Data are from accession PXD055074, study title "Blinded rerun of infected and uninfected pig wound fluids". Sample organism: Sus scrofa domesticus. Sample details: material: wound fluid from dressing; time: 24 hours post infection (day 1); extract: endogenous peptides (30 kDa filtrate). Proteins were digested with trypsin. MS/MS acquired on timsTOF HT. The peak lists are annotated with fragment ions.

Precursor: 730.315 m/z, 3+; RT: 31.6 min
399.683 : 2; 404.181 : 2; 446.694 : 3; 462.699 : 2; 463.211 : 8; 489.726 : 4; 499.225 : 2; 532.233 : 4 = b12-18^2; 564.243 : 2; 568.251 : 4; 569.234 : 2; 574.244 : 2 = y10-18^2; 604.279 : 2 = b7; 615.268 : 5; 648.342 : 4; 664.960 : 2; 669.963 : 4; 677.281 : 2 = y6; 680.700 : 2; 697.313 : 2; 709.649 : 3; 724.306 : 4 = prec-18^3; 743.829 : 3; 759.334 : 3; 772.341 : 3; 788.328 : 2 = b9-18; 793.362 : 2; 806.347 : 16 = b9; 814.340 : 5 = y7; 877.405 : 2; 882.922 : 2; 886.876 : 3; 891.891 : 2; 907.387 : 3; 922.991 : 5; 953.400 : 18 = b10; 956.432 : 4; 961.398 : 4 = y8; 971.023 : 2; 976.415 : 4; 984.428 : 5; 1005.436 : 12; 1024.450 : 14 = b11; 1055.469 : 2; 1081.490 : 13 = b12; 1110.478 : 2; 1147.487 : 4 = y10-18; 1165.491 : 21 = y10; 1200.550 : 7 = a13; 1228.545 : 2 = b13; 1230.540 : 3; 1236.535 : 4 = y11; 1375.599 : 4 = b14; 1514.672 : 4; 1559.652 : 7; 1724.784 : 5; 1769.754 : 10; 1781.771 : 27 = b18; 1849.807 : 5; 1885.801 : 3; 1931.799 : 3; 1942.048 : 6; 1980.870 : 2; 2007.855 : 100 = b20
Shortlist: {"THPGGPGSDFAGFFHPDGPEY": "secure, 99%"}
PTMs: none | Intensity explained: 62% | Backbone bonds with an ion: 10 of 20 | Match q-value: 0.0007 | Precursor neutral mass: 2187.923 Da | Cleavage: one end was not made by the enzyme | Order not shown by the fragments: T1-G7, S8-D9, P16-G18, P19-E20